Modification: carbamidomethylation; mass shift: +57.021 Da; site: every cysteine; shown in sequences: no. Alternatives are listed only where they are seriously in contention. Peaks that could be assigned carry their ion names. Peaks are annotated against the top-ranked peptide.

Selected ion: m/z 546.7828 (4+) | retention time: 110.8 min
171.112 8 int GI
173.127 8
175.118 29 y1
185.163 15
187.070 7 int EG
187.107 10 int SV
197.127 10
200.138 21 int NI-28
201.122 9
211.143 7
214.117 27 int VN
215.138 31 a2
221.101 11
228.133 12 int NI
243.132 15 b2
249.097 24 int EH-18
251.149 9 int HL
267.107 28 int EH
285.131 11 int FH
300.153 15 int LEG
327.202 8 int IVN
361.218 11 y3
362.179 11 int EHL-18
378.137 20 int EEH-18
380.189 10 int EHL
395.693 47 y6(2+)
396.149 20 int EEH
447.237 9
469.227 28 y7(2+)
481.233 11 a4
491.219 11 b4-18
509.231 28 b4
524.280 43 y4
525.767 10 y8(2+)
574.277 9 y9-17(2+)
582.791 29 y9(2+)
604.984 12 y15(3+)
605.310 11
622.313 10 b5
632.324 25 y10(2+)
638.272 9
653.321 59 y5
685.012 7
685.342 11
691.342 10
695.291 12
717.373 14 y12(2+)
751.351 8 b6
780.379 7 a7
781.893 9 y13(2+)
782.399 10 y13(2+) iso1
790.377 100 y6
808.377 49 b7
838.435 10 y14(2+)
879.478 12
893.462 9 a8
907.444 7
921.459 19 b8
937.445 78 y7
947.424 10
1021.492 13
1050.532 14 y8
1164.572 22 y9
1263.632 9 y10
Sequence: LEEHLEGIVNIFHQ(deam)YSVR
Match probability: 0.99
Modified residues: deamidation on Q14 | Calculated monoisotopic mass: 2183.1011 Da | Matched intensity: 86% | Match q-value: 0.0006 | Species: Homo sapiens

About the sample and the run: The sample derives from Homo sapiens. Sample conditions: material: dental calculus (archaeological). Enzymatic digestion was performed using trypsin. The spectra come from Q Exactive Plus, and fragmentation was by HCD.